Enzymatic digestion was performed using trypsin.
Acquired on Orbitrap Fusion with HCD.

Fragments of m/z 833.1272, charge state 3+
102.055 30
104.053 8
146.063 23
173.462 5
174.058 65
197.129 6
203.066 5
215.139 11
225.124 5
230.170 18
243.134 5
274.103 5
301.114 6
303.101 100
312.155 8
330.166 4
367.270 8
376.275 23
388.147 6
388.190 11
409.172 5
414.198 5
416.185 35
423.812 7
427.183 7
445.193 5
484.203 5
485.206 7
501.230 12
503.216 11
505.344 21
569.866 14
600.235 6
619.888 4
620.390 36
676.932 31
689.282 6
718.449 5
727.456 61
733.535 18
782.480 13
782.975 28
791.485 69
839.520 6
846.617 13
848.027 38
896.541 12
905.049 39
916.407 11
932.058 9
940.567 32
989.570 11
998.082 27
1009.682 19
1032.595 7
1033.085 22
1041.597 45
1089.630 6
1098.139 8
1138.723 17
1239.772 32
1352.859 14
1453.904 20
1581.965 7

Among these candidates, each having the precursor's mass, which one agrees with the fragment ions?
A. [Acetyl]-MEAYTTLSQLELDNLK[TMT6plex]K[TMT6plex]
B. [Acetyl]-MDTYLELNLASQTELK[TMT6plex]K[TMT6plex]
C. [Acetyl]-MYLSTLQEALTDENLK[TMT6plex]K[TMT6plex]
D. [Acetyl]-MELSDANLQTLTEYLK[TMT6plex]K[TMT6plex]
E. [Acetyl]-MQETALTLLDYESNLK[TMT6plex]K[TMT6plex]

D
Per candidate, the matched b and y ions number 8 for A, 6 for B, 6 for C, 29 for D and 6 for E.

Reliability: confident
Assignments: 102.055 [Imm-E], 104.053 [Imm-M], 146.063 [a1], 174.058 [b1], 197.129 [internal TL-18], 203.066 [internal SD], 215.139 [internal TL], 225.124 [internal EL-18], 230.170 [whole tag], 243.134 [internal EL], 274.103 [internal SDA], 301.114 [internal DAN], 303.101 [b2], 312.155 [internal ELS-18], 330.166 [internal ELS], 367.270 [y2^2+], 376.275 [y1], 388.147 [internal SDAN], 388.190 [a3], 414.198 [internal DANL], 416.185 [b3], 423.812 [y3^2+], 445.193 [internal ELSD], 485.206 [b4-18], 503.216 [b4], 505.344 [y4^2+], 569.866 [y5^2+], 600.235 [b5-18], 620.390 [y6^2+], 676.932 [y7^2+], 689.282 [b6], 718.449 [y8-18^2+], 727.456 [y8^2+], 733.535 [y2], 782.480 [y9-18^2+], 782.975 [y9-17^2+], 791.485 [y9^2+], 839.520 [y10-17^2+], 846.617 [y3], 848.027 [y10^2+], 896.541 [y11-17^2+], 905.049 [y11^2+], 916.407 [b8], 932.058 [y12-17^2+], 940.567 [y12^2+], 989.570 [y13-17^2+], 998.082 [y13^2+], 1009.682 [y4], 1032.595 [y14-18^2+], 1033.085 [y14-17^2+], 1041.597 [y14^2+], 1089.630 [y15-17^2+], 1098.139 [y15^2+], 1138.723 [y5], 1239.772 [y6], 1352.859 [y7], 1453.904 [y8], 1581.965 [y9]